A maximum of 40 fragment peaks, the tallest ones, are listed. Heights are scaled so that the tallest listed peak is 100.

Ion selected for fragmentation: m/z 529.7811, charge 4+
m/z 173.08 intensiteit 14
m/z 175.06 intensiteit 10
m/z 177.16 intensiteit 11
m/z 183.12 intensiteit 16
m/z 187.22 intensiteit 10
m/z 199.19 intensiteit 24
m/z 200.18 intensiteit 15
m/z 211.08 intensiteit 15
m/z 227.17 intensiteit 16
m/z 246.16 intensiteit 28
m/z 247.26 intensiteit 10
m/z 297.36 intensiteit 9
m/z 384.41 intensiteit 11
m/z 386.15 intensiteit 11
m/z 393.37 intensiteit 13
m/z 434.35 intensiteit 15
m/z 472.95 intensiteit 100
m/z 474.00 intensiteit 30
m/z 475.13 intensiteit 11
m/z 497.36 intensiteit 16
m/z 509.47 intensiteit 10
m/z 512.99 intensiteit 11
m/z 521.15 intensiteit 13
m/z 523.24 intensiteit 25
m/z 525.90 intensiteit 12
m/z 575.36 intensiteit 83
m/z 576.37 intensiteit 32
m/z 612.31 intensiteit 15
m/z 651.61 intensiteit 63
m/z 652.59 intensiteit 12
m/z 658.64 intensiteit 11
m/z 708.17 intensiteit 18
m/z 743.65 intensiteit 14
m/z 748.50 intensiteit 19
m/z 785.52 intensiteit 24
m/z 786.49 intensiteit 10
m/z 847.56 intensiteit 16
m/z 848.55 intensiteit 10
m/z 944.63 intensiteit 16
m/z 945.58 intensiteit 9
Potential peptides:
- ILAAGADYQNLSNPITIDAR (confidence 90%)
Monoisotopic mass: 2115.0960 Da | Explained intensity: 35% | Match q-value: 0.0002 | Protein's organism: Ruminiclostridium cellulolyticum | Residues whose order the peaks leave open: A3-A6, Y8-N10, L11-N13, P14-I15, T16-D18
Fragment matches:
175.06,y1
199.19,a2
227.17,b2
246.16,y2
393.37,y7 2+
497.36,b6
509.47,b10 2+
575.36,y5
576.37,y5 isotope
612.31,b7
785.52,y7
786.49,y7 isotope

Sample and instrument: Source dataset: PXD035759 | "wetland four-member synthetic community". Cell pellets lysed in SDS/DTT buffer at 60 °C, TCA/acetone precipitation, filter-aided sample preparation with Trypsin/LysC digestion; 2D-LC-MS/MS, label-free, on an Orbitrap instrument. Recorded for this sample: organism: Ruminiclostridium cellulolyticum + Desulfovibrio vulgaris + Methanospirillum hungatei + Methanosaeta concilii; strain: H10 + Hildenborough + JF-1 + GP6; material: cells (quad-culture cell pellet); medium: modified VM medium with 10 g/L cellulose. Digested with trypsin. The instrument was LTQ Orbitrap Elite, and the fragmentation method was HCD. MS2 resolution: low (0.5 m/z tolerance).